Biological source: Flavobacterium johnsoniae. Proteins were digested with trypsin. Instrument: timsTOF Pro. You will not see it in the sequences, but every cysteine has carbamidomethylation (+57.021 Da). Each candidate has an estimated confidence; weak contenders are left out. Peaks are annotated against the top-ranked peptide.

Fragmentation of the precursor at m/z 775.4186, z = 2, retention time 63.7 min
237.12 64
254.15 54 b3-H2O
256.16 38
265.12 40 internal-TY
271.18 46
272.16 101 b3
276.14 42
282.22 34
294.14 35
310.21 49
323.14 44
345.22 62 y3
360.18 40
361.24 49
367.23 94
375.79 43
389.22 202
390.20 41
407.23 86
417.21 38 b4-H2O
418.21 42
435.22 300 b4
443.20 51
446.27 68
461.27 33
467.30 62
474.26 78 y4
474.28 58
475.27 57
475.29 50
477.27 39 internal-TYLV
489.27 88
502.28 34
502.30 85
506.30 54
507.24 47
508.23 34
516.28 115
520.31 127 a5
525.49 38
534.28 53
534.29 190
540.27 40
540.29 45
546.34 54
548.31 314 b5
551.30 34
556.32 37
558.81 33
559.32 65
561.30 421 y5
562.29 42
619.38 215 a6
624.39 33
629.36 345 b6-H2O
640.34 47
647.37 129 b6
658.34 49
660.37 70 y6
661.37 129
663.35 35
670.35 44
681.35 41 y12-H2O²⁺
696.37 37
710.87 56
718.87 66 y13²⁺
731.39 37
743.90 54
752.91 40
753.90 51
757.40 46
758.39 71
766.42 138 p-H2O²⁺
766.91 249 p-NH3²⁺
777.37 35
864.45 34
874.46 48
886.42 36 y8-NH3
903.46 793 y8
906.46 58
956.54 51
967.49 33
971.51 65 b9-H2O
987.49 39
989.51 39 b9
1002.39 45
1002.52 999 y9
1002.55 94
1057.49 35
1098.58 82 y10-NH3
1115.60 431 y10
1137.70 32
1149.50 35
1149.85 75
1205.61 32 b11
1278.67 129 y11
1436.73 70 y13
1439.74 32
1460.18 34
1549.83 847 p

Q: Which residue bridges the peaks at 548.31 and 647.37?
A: The distance between the peaks is 99.06, which fits the residue mass of valine (V), 99.07.

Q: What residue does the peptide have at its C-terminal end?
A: It is arginine (R).

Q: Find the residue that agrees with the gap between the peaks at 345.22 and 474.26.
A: Spacing 129.04 -> glutamate (E), residue mass 129.04.

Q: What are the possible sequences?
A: IGTYLVENVSEVAR
Assignment confidence: almost certain, 99%

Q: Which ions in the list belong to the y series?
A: y3, y4, y5, y6, y8, y9, y10, y11 and y13.